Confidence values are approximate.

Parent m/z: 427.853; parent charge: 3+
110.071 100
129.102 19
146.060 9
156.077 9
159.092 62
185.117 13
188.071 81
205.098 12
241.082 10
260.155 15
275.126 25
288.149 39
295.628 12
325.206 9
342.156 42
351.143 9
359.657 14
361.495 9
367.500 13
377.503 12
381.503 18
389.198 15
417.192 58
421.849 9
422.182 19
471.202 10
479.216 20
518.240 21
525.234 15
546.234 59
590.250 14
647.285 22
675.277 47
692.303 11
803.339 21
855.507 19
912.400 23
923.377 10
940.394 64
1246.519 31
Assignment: RMEEEQHHW
ID confidence: 99%
Formula: C54H76N18O17S
Monoisotopic mass: 1280.5357 Da
Protein: Zinc finger RNA-binding protein (ZFR, Q96KR1)
Protein positions: 670-678
Taxon: Homo sapiens
Order not fixed by the main ion series: R1-M2
Fragment ions: 110.071 = immonium H | 159.092 = immonium W | 205.098 = y1 | 260.155 = a2 | 275.126 = HH internal | 288.149 = b2 | 295.628 = y4-NH3 2+ | 342.156 = y2 | 359.657 = y5-H2O 2+ | 389.198 = a3 | 417.192 = b3 | 421.849 = precursor-H2O 3+ | 479.216 = y3 | 518.240 = a4 | 546.234 = b4 | 590.250 = y4-NH3 | 647.285 = a5 | 675.277 = b5 | 803.339 = b6 | 912.400 = a7 | 940.394 = b7

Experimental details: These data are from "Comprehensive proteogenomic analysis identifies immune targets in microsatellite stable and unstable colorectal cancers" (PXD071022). Material from Homo sapiens was analysed. Sample conditions: material: primary tumor tissue (colon); clinical group: gastrointestinal stromal tumor; extract: HLA class I peptides (W6/32 immunoprecipitation). Note that the peptides were measured with no protease digestion. Run on Orbitrap Ascend.